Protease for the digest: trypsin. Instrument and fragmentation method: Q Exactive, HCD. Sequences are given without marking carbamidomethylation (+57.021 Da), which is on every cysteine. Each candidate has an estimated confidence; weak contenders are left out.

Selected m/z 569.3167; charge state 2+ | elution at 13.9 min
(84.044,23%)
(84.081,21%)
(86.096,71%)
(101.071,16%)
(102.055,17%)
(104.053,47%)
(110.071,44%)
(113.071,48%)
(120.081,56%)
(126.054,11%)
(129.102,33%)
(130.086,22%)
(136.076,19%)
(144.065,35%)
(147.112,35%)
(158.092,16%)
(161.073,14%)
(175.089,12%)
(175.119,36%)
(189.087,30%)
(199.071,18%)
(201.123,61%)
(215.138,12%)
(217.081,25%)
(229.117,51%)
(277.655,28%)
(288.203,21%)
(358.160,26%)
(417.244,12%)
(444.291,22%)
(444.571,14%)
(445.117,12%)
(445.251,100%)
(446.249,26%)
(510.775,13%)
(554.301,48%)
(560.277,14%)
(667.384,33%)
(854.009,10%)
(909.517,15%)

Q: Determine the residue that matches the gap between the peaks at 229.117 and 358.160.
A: The two peaks differ by 129.043; this matches glutamate (E), residue mass 129.043.

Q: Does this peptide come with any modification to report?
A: None to report.

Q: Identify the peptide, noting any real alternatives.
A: VEELIHELR (very strong)

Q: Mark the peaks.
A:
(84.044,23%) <imm(E-H2O)>
(84.081,21%) <unknown>
(86.096,71%) <imm(L/I)>
(101.071,16%) <unknown>
(102.055,17%) <imm(E)>
(104.053,47%) <unknown>
(110.071,44%) <imm(H)>
(113.071,48%) <unknown>
(120.081,56%) <unknown>
(126.054,11%) <unknown>
(129.102,33%) <unknown>
(130.086,22%) <unknown>
(136.076,19%) <unknown>
(144.065,35%) <unknown>
(147.112,35%) <unknown>
(158.092,16%) <y1-NH3>
(161.073,14%) <unknown>
(175.089,12%) <unknown>
(175.119,36%) <y1>
(189.087,30%) <unknown>
(199.071,18%) <unknown>
(201.123,61%) <a2>
(215.138,12%) <unknown>
(217.081,25%) <unknown>
(229.117,51%) <b2>
(277.655,28%) <y4^2+>
(288.203,21%) <y2>
(358.160,26%) <b3>
(417.244,12%) <y3>
(444.291,22%) <unknown>
(444.571,14%) <unknown>
(445.117,12%) <unknown>
(445.251,100%) <unknown>
(446.249,26%) <y7-H2O^2+>
(510.775,13%) <y8-H2O^2+>
(554.301,48%) <y4>
(560.277,14%) <unknown>
(667.384,33%) <y5>
(854.009,10%) <unknown>
(909.517,15%) <y7>

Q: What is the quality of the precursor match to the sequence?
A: We calculate m/z 569.3168, so the error is -0.1 ppm.